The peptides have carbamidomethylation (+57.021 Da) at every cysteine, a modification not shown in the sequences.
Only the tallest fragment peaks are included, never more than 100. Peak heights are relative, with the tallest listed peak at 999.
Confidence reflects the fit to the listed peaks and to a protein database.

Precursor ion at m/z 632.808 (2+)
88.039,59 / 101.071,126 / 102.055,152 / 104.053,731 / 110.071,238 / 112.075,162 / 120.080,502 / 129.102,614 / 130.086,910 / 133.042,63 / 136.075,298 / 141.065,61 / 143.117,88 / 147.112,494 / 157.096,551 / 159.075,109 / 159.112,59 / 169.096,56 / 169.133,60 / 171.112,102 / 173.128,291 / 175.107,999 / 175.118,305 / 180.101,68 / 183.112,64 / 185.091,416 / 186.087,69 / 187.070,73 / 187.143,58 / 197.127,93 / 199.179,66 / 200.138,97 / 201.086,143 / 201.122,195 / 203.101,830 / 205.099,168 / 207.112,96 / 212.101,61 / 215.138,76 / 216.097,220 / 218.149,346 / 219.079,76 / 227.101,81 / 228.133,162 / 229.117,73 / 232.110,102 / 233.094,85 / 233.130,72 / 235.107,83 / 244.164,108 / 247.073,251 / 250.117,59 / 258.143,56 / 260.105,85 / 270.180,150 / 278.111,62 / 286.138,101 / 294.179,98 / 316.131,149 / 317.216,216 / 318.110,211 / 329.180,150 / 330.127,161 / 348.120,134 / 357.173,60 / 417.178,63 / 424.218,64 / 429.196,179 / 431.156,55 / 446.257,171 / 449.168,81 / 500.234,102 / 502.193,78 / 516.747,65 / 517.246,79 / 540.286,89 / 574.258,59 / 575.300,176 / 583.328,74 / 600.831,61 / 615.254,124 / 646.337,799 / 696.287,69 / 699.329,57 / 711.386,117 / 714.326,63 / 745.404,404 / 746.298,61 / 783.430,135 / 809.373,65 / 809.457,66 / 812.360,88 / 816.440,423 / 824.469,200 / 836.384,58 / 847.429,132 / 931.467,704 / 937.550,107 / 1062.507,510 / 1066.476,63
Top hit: TTMDAVAEEVAK (99%)
Modifications: none | Theoretical neutral mass: 1263.6017 Da | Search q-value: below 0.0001 | Organism: Sparus aurata | Neutral mass: 1263.601 Da | Stretches of unproven order: none
Labelled peaks: 88.039 imm. D; 102.055 imm. E; 104.053 imm. M; 129.102 y1-18; 130.086 y1-17; 143.117 int. AV-28; 147.112 y1; 159.075 int. DA-28; 171.112 int. AV; 175.107 a2; 185.091 b2-18; 187.070 int. DA; 200.138 y2-18; 201.086 int. AE; 201.122 y2-17; 203.101 b2; 205.099 int. TM-28; 218.149 y2; 219.079 int. MD-28; 229.117 int. EV; 233.094 int. TM; 247.073 int. MD; 286.138 int. DAV; 316.131 b3-18; 317.216 y3; 318.110 int. MDA; 330.127 int. AEE; 348.120 int. TMD; 357.173 int. DAVA; 417.178 int. MDAV; 429.196 int. VAEE; 431.156 b4-18; 446.257 y4; 449.168 b4; 502.193 b5-18; 575.300 y5; 646.337 y6; 745.404 y7; 816.440 y8; 931.467 y9; 1062.507 y10

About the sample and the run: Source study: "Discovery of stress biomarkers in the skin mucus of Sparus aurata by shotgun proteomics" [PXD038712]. This sample is of Sparus aurata origin. Proteolysis: trypsin. The spectra were recorded on Q Exactive.